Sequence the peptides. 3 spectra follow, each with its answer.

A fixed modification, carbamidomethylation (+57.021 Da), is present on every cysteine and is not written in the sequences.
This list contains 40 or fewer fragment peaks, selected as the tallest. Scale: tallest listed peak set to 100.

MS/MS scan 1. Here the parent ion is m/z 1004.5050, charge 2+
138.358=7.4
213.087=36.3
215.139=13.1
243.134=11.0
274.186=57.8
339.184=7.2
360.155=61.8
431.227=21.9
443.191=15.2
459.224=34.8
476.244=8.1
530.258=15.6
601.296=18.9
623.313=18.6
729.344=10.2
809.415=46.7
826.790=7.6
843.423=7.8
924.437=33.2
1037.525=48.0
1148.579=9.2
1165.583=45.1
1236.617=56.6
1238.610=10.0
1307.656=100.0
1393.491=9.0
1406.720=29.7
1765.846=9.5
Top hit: IEPDFVAAQLDSVFSDVR
ID confidence: 99%
Formula: C90H138N22O30 | Backbone bonds with an ion: 11 of 17 | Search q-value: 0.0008 | Measured neutral mass: 2006.995 Da
Assigned peaks:
| m/z | ion |
|---|---|
| 274.186 | y2 |
| 476.244 | y4 |
| 623.313 | y5 |
| 809.415 | y7 |
| 924.437 | y8 |
| 1037.525 | y9 |
| 1165.583 | y10 |
| 1236.617 | y11 |
| 1307.656 | y12 |
| 1406.720 | y13 |
| 243.134 | b2 |
| 843.423 | b8 |
| 459.224 | y4-NH3 |
| 215.139 | a2 |
| 213.087 | int PD |
| 360.155 | int PDF |
| 530.258 | int PDFVA |
| 601.296 | int PDFVAA |

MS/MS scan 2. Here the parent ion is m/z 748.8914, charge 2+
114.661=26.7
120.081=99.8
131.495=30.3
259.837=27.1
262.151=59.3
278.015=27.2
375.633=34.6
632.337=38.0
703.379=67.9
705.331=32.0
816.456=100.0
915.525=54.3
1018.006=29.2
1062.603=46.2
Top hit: TGFEFVLAGVVDSR
ID confidence: 90%
Formula: C68H105N17O21 | Backbone bonds with an ion: 6 of 13 | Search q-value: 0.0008 | Measured neutral mass: 1495.768 Da
Assigned peaks:
| m/z | ion |
|---|---|
| 262.151 | y2 |
| 632.337 | y6 |
| 703.379 | y7 |
| 816.456 | y8 |
| 915.525 | y9 |
| 1062.603 | y10 |
| 120.081 | Imm-F |

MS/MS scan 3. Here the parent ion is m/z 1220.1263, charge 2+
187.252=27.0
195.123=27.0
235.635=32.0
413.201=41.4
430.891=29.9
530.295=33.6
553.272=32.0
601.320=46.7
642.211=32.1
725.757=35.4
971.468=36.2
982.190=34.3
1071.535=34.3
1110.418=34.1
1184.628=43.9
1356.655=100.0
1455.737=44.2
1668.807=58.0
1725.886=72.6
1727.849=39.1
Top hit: DTTLVALGGGVVGDLTGFAAASYQR
ID confidence: 90%
Formula: C107H171N29O36 | Backbone bonds with an ion: 9 of 24 | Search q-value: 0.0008 | Measured neutral mass: 2438.238 Da
Assigned peaks:
| m/z | ion |
|---|---|
| 553.272 | y4 |
| 1071.535 | y10 |
| 1184.628 | y11 |
| 1356.655 | y13 |
| 1455.737 | y14 |
| 1668.807 | y17 |
| 1725.886 | y18 |
| 530.295 | b5 |
| 601.320 | b6 |
| 413.201 | b4-H2O |

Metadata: Digest: trypsin. MS instrument: Q Exactive HF.